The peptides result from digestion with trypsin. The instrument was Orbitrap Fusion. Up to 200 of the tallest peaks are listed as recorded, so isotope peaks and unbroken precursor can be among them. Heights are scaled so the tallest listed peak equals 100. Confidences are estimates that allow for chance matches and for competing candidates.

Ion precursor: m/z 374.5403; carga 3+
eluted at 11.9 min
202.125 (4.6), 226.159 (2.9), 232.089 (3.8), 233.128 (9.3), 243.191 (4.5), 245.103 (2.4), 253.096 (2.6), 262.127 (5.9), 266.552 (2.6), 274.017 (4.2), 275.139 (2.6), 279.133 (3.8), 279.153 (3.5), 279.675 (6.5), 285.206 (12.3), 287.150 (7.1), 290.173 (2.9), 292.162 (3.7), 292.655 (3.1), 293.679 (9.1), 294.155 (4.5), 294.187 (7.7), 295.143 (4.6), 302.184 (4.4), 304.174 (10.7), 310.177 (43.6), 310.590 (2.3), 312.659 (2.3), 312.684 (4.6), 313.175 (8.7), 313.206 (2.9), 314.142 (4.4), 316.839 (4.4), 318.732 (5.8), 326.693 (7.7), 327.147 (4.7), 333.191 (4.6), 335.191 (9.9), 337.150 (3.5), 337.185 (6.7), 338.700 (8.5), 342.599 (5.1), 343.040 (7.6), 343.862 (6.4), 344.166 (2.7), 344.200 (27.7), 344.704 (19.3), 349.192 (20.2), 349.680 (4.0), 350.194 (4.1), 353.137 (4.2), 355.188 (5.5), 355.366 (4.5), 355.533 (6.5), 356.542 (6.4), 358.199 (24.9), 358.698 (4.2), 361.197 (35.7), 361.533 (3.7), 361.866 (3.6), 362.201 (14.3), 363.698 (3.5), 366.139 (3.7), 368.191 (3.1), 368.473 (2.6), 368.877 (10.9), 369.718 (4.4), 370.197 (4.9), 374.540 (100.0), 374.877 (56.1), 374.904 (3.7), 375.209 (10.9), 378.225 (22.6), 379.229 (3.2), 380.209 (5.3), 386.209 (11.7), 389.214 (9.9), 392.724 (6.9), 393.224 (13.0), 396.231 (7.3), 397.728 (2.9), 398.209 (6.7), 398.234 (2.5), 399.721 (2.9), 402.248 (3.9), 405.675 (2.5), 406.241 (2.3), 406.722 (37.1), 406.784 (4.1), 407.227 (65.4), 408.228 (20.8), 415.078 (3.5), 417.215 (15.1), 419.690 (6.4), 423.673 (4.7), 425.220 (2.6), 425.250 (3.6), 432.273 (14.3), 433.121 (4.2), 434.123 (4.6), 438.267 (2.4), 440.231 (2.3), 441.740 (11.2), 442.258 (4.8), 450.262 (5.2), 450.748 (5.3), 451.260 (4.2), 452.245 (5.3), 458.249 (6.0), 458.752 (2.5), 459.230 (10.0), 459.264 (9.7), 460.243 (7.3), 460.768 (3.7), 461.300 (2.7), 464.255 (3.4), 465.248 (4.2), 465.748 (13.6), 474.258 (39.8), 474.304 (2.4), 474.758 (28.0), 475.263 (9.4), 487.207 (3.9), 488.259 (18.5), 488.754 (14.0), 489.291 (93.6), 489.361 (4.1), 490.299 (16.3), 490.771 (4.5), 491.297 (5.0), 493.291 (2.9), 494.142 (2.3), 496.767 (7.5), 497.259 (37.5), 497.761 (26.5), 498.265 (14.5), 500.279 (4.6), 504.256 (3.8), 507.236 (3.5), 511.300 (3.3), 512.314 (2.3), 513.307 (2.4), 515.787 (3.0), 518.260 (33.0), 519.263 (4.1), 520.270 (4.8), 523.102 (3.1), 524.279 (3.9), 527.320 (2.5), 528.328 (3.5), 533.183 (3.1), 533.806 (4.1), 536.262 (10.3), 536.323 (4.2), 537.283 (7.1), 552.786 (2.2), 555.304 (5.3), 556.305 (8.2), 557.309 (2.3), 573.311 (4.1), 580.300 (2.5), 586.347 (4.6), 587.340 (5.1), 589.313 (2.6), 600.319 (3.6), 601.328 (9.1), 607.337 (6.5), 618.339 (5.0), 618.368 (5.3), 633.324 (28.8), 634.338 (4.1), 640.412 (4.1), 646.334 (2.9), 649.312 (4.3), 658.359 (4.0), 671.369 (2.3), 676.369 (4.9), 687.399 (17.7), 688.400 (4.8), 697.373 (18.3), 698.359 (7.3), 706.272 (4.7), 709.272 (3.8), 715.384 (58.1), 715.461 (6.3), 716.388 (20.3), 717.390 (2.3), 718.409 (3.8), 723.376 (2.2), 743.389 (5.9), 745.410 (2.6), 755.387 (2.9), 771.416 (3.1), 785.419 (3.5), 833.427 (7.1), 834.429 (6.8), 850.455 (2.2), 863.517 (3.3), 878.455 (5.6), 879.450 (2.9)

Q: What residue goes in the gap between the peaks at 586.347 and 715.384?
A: That is a gap of 129.037, so it matches glutamate (E) (residue mass 129.043).

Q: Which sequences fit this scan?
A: GFRKPEPYK, secure, 99%

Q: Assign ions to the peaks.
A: precursor+++ at 374.540, b4 at 489.291, y3 at 407.227, b6 at 715.384, precursor+++ 13C at 374.877, y2 at 310.177, b7++ at 406.722, b3 at 361.197, y4-H2O at 518.260, y5 at 633.324, b6++ at 358.199, y3 13C at 408.228, b6 13C at 716.388, b6-H2O++ at 349.192, b8++ at 488.259, b6-H2O at 697.373, b4 13C at 490.299, b3 13C at 362.201, int(FRK) at 432.273, int(RK) at 285.206, precursor+++ 13C2 at 375.209, y4 at 536.262, y7++ at 459.264, b5++ at 293.679, b6-NH3 at 698.359, b7-NH3++ at 398.209, y8+++ at 355.533, y7-NH3++ at 450.748, y7-H2O++ at 450.262, b5 at 586.347, b6++ 13C at 358.698, y4-H2O 13C at 519.263, b6-NH3++ at 349.680, y8-NH3++ at 524.279, int(RKPE) at 511.300, b3-NH3 at 344.166, a4 at 461.300, b6 13C2 at 717.390